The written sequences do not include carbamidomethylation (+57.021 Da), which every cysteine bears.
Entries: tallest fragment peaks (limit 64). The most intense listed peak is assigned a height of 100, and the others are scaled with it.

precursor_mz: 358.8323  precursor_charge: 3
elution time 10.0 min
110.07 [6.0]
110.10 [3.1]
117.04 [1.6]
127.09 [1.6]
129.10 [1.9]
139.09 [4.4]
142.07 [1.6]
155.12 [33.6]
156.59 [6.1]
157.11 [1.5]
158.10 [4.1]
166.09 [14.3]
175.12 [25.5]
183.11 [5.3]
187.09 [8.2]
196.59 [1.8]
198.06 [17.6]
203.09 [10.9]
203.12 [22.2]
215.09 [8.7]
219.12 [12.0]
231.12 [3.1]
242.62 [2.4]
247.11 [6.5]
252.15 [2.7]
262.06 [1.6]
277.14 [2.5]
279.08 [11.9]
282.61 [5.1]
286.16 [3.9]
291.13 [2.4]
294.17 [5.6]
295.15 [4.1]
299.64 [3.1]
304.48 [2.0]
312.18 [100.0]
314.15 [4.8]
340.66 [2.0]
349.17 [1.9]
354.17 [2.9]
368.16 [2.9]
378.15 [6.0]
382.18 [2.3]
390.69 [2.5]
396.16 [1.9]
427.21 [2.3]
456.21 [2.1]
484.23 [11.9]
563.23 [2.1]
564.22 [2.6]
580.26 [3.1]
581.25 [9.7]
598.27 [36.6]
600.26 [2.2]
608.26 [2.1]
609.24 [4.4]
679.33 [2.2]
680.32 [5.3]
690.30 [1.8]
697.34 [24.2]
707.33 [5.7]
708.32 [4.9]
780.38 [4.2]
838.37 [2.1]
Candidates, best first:
1. VM[Oxidation]MVNGDHR | about even
2. VMM[Oxidation]VNGDHR | about even
The site of the modification is ambiguous.
Source protein: Histone-lysine N-methyltransferase EZH2 (EZH2, Q15910); Species: Homo sapiens
Marked peaks for the leading candidate: 175.12 y1, 312.18 y2, 156.59 y2^2, 427.21 y3, 484.23 y4, 242.62 y4^2, 598.27 y5, 299.64 y5^2, 697.34 y6, 349.17 y6^2, 247.11 b2, 378.15 b3, 157.11 y1-H2O, 294.17 y2-H2O, 295.15 y2-NH3, 580.26 y5-H2O, 581.25 y5-NH3, 291.13 y5-NH3^2, 679.33 y6-H2O, 680.32 y6-NH3, 340.66 y6-NH3^2, 183.11 b2-CH4SO, 314.15 b3-CH4SO, 219.12 a2, 203.12 internal MV-CO, 231.12 internal MV, 279.08 internal M[Oxidation]M, 110.07 imm(H)

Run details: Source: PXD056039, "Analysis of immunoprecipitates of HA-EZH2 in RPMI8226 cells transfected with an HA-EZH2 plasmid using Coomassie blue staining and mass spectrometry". Species: Homo sapiens. Experimental condition: strain: RPMI8226; material: myeloma cell line immunoprecipitate; genotype: transfected with HA-EZH2 plasmid; treatment: anti-HA immunoprecipitation (bait HA-EZH2); extract: anti-HA immunoprecipitate, SDS-PAGE gel band, trypsin digest. Digestion: trypsin. Acquisition: HCD on LTQ Orbitrap.